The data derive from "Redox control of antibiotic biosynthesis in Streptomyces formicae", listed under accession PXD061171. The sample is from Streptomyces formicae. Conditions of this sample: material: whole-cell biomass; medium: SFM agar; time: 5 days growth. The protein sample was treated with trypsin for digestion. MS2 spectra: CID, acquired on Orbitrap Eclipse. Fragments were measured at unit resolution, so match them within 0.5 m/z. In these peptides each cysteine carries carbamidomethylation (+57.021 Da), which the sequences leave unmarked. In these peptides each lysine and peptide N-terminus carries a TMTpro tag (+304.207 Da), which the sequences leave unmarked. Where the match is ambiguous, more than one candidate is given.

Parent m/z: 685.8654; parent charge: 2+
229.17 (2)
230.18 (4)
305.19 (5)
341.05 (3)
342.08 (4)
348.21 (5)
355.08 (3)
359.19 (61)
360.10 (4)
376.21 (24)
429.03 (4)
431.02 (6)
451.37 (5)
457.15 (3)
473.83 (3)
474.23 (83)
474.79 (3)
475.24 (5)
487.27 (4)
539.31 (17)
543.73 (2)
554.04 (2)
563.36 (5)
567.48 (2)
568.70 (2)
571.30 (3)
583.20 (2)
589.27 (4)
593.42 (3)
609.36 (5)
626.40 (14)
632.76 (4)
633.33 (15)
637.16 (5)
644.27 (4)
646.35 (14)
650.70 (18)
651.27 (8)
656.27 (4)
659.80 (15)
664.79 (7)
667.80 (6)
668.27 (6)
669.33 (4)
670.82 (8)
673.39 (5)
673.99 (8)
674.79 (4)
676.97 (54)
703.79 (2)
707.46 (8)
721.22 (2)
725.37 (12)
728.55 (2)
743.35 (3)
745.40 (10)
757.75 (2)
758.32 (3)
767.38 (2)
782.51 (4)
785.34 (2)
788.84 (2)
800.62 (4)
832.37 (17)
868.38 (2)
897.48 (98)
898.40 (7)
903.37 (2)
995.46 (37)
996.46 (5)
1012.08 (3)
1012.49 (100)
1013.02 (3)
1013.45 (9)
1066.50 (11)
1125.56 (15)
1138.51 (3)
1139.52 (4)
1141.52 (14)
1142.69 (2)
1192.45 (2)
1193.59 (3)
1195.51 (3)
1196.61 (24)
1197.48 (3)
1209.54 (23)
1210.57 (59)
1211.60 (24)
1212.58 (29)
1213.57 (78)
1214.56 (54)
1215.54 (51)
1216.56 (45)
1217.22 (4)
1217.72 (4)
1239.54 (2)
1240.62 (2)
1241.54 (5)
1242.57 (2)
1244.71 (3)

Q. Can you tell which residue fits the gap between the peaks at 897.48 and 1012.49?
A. With a residue mass of 115.03, aspartate (D) matches the gap of 115.01.

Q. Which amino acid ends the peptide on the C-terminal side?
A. Residue: arginine (R).

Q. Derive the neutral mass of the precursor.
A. M = (m/z − 1.00728) × 2 = 1369.716 Da.

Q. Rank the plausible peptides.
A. AYSVGDDLAR
Match probability: 99%
Other contenders: none found

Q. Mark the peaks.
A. 359.19 y(3) +LAR; 474.23 y(4) +D; 589.27 y(5) +D; 646.35 y(6) +G; 745.40 y(7) +V; 832.37 y(8) +S; 995.46 y(9) +Y; 376.21 b(1) +A; 539.31 b(2) +Y; 626.40 b(3) +S; 725.37 b(4) +V; 782.51 b(5) +G; 897.48 b(6) +D; 1012.49 b(7) +D; 1125.56 b(8) +L; 1196.61 b(9) +A; 229.17 y(2)-17; 571.30 y(5)-18; 707.46 b(4)-18; 348.21 a(1); 676.97 precursor-18^2; 360.10 y(3)+i; 898.40 b(6)+i; 996.46 y(9)+i; 1197.48 b(9)+i